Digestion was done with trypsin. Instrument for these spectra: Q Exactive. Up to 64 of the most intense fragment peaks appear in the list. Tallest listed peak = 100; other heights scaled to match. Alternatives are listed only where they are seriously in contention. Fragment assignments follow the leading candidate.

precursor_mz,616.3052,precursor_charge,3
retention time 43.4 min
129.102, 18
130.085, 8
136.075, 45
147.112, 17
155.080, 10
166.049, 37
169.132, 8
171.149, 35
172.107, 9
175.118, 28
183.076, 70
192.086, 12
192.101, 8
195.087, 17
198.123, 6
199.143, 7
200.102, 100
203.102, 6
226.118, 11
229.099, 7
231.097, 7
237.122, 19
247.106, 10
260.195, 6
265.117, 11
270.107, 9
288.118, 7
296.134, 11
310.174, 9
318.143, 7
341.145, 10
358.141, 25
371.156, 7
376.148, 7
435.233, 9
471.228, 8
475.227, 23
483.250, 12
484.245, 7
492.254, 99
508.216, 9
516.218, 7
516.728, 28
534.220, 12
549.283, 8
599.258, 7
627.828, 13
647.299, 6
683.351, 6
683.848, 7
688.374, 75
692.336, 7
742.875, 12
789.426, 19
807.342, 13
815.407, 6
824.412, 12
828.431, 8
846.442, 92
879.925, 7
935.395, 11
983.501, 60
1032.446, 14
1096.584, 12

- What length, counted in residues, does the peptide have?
  The peptide is 17 residues long.

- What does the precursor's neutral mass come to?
  Neutral mass: 1845.894 Da; formula: (m/z − 1.00728) × 3.

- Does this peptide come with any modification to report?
  No.

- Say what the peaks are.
  175.118 → y1
492.254 → y4
688.374 → y6
789.426 → y7
846.442 → y8
983.501 → y9
1096.584 → y10
627.828 → y12 2+
742.875 → y14 2+
824.412 → y15 2+
200.102 → b2
475.227 → y4-NH3
828.431 → y8-H2O
483.250 → y9-H2O 2+
683.351 → y13-H2O 2+
815.407 → y15-H2O 2+
879.925 → y16-NH3 2+
183.076 → b2-NH3
172.107 → a2
155.080 → PG internal
195.087 → HG internal
203.102 → TE-CO internal
231.097 → TE internal
237.122 → YT-CO internal
247.106 → YT-H2O internal
265.117 → YT internal
270.107 → TEG-H2O internal
288.118 → TEG internal
296.134 → HGT internal
318.143 → PGY internal
136.075 → Y immonium
683.848 → y13-H2O 2+ isotope

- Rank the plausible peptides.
  AQYTEGTIHGTPVPGYR
Posterior probability: 99%
Runners-up: n/a

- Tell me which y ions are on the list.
  y1, y4, y6, y7, y8, y9, y10, y12, y14 and y15.